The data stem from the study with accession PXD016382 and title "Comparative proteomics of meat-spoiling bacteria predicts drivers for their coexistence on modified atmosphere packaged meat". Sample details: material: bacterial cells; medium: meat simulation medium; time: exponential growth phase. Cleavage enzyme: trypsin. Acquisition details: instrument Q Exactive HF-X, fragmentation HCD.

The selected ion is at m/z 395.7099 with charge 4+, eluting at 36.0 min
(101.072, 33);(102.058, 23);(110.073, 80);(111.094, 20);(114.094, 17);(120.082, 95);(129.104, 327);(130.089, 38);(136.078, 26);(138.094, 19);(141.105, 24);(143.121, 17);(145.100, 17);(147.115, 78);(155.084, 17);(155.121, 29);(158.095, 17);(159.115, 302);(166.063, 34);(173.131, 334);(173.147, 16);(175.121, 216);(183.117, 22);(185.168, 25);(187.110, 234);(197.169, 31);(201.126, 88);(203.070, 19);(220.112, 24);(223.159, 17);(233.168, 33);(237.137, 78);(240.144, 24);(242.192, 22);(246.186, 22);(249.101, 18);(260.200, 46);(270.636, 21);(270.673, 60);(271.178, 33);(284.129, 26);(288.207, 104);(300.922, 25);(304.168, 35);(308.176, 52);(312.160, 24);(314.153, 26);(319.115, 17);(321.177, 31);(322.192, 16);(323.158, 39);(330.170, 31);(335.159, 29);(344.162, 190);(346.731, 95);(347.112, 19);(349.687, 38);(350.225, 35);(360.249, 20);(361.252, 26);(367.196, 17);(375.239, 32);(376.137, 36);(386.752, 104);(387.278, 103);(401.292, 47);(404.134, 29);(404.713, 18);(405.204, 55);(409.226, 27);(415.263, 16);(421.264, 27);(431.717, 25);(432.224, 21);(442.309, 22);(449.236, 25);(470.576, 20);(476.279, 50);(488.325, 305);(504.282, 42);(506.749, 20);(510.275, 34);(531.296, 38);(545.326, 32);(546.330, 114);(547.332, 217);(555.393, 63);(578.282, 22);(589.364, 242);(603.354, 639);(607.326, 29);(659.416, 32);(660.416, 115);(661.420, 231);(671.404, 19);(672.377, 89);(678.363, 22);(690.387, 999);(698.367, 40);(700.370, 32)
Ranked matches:
1. AVHLFDAQGHEVTR: probable
PTMs: none | Elemental formula: C69H106N22O21 | Calculated monoisotopic mass: 1578.7903 Da | Mass error: +12.8 ppm | Matched intensity: 12% | Cleavages seen: 10 of 13 | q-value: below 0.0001
Fragment assignments:
  101.072 imm(Q)
  102.058 imm(E)
  110.073 imm(H)
  120.082 imm(F)
  143.121 a2
  158.095 y1-NH3
  175.121 y1
  308.176 b3
  321.177 y5²⁺
  349.687 y6²⁺
  375.239 y3
  404.713 y7-H2O²⁺
  405.204 y7-NH3²⁺
  421.264 b4
  449.236 y8²⁺
  470.576 y12³⁺
  504.282 y4
  506.749 y9²⁺
  698.367 y6